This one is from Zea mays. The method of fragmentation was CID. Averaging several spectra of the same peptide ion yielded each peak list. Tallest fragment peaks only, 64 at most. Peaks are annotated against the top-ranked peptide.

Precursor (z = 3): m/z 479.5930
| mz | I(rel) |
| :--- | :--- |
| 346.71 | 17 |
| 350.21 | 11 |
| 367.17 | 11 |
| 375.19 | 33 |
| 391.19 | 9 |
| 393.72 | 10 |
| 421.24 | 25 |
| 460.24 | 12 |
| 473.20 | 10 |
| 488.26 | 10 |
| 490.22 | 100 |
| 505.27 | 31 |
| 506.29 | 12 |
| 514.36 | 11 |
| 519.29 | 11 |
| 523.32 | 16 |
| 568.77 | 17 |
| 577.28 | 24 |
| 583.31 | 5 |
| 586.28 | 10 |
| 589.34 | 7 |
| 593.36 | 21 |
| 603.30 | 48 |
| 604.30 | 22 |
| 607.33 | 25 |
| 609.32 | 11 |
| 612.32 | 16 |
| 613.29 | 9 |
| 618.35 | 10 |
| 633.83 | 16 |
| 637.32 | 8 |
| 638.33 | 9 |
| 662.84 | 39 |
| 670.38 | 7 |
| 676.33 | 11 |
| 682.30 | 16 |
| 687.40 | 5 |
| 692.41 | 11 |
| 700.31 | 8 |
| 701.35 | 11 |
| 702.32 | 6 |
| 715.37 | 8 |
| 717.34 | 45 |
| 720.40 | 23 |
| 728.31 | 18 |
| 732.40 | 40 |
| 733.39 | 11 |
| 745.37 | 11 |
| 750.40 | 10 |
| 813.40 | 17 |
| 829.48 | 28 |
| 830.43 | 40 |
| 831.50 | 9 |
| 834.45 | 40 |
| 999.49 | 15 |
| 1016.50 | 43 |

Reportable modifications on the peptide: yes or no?
No, there is none to report.

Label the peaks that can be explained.
375.19 y(3); 490.22 y(4); 603.30 y(5); 717.34 y(6); 830.43 y(7); 1016.50 y(8); 577.28 y(9)^2; 633.83 y(10)^2; 421.24 b(4); 607.33 b(5); 720.40 b(6); 834.45 b(7); 473.20 y(4)-17; 586.28 y(5)-17; 700.31 y(6)-17; 813.40 y(7)-17; 999.49 y(8)-17; 568.77 y(9)-17^2; 692.41 a(6); 350.21 internal VLH; 604.30 y(5) iso1

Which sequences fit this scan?
AVLHWLNLDEAR (confidence 99%)

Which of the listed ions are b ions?
b4, b5, b6 and b7.

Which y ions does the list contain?
y3, y4, y5, y6, y7, y8, y9 and y10.

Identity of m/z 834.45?
What appears at m/z 834.45 is b(7), namely the first 7 residues (AVLHWLN), charge 1+.